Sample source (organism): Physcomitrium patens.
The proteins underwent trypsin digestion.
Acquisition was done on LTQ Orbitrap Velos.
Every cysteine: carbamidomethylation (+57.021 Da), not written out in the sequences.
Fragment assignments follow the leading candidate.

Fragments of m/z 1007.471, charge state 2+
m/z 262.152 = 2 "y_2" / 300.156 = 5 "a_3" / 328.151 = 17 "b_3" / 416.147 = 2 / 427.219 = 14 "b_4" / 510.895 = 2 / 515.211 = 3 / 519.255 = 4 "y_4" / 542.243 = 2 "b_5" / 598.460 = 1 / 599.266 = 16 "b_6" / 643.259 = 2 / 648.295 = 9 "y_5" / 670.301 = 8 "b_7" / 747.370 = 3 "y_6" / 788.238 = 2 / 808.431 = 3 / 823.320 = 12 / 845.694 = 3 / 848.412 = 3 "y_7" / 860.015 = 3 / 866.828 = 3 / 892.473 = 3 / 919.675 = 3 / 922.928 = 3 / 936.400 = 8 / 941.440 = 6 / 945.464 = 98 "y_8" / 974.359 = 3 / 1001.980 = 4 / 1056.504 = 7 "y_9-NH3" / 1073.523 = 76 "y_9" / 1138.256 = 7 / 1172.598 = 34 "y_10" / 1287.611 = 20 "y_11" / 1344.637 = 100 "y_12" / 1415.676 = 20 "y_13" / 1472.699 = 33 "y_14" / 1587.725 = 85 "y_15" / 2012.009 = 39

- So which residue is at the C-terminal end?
  Arginine, i.e. R.

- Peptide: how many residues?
  19 residues long.

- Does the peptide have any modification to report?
  Yes, it is modified: acetylation on the N-terminus.

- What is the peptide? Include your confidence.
  [+42.0106]-ADVVDGAGDVQPTVEQESR (confident)

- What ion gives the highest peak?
  m/z 1344.637 is identified as y_12, representing the last 12 residues (GDVQPTVEQESR), charge 1+.

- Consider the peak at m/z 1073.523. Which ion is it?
  The ion y_9 gives the peak at m/z 1073.523; it corresponds to the last 9 residues (QPTVEQESR), charge 1+.